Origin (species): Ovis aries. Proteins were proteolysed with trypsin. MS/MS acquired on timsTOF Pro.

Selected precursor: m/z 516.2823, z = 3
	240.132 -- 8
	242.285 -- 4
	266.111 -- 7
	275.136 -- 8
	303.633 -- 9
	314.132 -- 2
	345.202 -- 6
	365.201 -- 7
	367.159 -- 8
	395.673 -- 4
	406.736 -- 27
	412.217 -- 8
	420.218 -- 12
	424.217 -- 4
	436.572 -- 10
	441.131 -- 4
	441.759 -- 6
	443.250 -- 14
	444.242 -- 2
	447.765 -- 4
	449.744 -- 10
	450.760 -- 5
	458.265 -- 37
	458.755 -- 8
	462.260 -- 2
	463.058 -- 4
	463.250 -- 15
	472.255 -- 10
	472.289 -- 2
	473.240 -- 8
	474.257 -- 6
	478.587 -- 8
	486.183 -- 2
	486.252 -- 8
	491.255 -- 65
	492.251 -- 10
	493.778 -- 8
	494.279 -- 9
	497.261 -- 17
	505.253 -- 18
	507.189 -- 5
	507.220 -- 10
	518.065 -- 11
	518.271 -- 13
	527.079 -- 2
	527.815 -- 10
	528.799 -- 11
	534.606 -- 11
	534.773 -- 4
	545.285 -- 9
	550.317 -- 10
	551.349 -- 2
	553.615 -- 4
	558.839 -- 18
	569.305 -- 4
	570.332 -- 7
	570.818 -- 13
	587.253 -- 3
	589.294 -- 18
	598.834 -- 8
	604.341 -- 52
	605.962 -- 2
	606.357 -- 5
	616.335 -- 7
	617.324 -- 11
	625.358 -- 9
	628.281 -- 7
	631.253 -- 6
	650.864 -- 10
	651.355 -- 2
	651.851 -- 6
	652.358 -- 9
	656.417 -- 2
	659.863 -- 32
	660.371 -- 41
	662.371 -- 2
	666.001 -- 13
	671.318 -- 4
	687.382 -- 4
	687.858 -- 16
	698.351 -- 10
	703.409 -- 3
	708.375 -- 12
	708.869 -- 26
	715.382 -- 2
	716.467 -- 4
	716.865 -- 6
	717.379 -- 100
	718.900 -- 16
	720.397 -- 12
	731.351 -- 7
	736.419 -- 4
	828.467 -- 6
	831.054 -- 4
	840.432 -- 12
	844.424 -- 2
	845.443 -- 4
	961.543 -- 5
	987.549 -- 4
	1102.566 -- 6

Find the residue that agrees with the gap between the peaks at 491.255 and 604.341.
The spacing comes out at 113.086. That corresponds to leucine or isoleucine (L/I), residue mass 113.084.

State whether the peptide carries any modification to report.
No, nothing to report.

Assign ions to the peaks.
y_4 at 420.218, b_8-18^2+ at 463.250, b_8^2+ at 472.255, y_5-18 at 473.240, y_13^3+ at 478.587, y_5 at 491.255, b_9^2+ at 528.799, int MREK at 545.285, y_10-17^2+ at 550.317, y_10^2+ at 558.839, b_11-18^2+ at 598.834, y_6 at 604.341, y_12-18^2+ at 650.864, b_12^2+ at 651.355, y_12^2+ at 659.863, y_7 at 703.409, y_13-18^2+ at 708.375, y_13-17^2+ at 708.869, y_13^2+ at 717.379, b_7 at 844.424

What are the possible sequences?
IDAMREKVLASSAR (confident)